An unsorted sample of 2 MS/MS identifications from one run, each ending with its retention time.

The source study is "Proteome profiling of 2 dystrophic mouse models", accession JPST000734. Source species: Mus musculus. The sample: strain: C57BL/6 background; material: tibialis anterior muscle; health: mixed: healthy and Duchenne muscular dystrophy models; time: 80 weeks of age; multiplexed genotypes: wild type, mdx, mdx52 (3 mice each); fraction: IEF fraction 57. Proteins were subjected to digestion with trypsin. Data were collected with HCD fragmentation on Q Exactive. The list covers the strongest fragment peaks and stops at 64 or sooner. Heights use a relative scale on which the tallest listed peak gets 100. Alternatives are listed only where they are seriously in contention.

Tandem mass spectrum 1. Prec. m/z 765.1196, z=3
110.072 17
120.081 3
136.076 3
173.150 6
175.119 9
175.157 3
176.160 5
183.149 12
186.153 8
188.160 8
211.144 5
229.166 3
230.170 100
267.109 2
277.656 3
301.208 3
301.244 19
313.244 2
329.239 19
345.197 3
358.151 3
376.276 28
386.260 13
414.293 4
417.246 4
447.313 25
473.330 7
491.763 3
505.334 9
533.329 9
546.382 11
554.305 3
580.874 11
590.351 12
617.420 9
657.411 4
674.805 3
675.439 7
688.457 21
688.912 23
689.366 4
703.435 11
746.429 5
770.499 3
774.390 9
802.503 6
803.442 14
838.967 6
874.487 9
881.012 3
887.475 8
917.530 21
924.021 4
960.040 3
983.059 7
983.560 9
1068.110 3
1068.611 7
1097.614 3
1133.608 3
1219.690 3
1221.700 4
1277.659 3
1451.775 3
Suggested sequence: (tmt)-VGFGLVDSEK(tmt)DAAVAK(tmt)
Conf.: very strong, 99%
Annotated peaks:
110.072 17 unknown
120.081 3 imm F
136.076 3 unknown
173.150 6 unknown
175.119 9 unknown
175.157 3 unknown
176.160 5 unknown
183.149 12 unknown
186.153 8 unknown
188.160 8 unknown
211.144 5 unknown
229.166 3 unknown
230.170 100 whole tag
267.109 2 unknown
277.656 3 unknown
301.208 3 unknown
301.244 19 a1
313.244 2 unknown
329.239 19 b1
345.197 3 unknown
358.151 3 unknown
376.276 28 y1
386.260 13 b2
414.293 4 unknown
417.246 4 unknown
447.313 25 y2
473.330 7 unknown
491.763 3 unknown
505.334 9 a3
533.329 9 b3
546.382 11 y3
554.305 3 unknown
580.874 11 y7(2+)
590.351 12 b4
617.420 9 y4
657.411 4 unknown
674.805 3 unknown
675.439 7 a5
688.457 21 y5
688.912 23 y9(2+)
689.366 4 int. DSEK(tmt)
703.435 11 b5
746.429 5 y10(2+)
770.499 3 unknown
774.390 9 unknown
802.503 6 b6
803.442 14 b11(2+)
838.967 6 b12(2+)
874.487 9 b13(2+)
881.012 3 y13(2+)
887.475 8 unknown
917.530 21 b7
924.021 4 b14(2+)
960.040 3 unknown
983.059 7 y15(2+)
983.560 9 y15(2+)+i
1068.110 3 unknown
1068.611 7 unknown
1097.614 3 unknown
1133.608 3 b9
1219.690 3 unknown
1221.700 4 unknown
1277.659 3 unknown
1451.775 3 unknown
tR = 47.0 min

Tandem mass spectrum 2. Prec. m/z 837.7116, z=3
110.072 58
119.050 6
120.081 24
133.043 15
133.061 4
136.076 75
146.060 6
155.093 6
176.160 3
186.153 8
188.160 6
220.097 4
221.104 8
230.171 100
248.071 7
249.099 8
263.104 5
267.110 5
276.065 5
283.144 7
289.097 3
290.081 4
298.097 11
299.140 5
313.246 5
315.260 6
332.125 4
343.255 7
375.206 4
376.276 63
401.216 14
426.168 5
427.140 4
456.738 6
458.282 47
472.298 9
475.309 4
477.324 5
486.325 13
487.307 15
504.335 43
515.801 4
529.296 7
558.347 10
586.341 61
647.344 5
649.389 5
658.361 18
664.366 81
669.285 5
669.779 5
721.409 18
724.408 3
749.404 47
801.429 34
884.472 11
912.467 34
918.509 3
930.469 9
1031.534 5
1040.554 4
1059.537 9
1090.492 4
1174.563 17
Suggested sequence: (tmt)-K(succ)QYYFDC(cam)SC(cam)EHC(cam)QK(tmt)
Conf.: strong, 90%
Annotated peaks:
110.072 58 imm H
119.050 6 unknown
120.081 24 imm F
133.043 15 imm C(cam)
133.061 4 unknown
136.076 75 imm Y
146.060 6 unknown
155.093 6 unknown
176.160 3 unknown
186.153 8 unknown
188.160 6 unknown
220.097 4 unknown
221.104 8 unknown
230.171 100 whole tag
248.071 7 int. C(cam)S
249.099 8 int. EH-H2O
263.104 5 int. FD
267.110 5 int. EH
276.065 5 int. DC(cam)
283.144 7 unknown
289.097 3 int. C(cam)Q
290.081 4 int. C(cam)E
298.097 11 int. HC(cam)
299.140 5 unknown
313.246 5 unknown
315.260 6 unknown
332.125 4 unknown
343.255 7 unknown
375.206 4 b3(2+)
376.276 63 y1
401.216 14 y4(2+)
426.168 5 int. YFD
427.140 4 int. C(cam)EH
456.738 6 b4(2+)
458.282 47 b1
472.298 9 unknown
475.309 4 unknown
477.324 5 unknown
486.325 13 y2-H2O
487.307 15 y2-NH3
504.335 43 y2
515.801 4 unknown
529.296 7 unknown
558.347 10 a2
586.341 61 b2
647.344 5 y3-NH3
649.389 5 unknown
658.361 18 unknown
664.366 81 y3
669.285 5 y8(2+)
669.779 5 unknown
721.409 18 a3
724.408 3 unknown
749.404 47 b3
801.429 34 y4
884.472 11 a4
912.467 34 b4
918.509 3 unknown
930.469 9 y5
1031.534 5 unknown
1040.554 4 unknown
1059.537 9 b5
1090.492 4 y6
1174.563 17 b6
tR = 34.0 min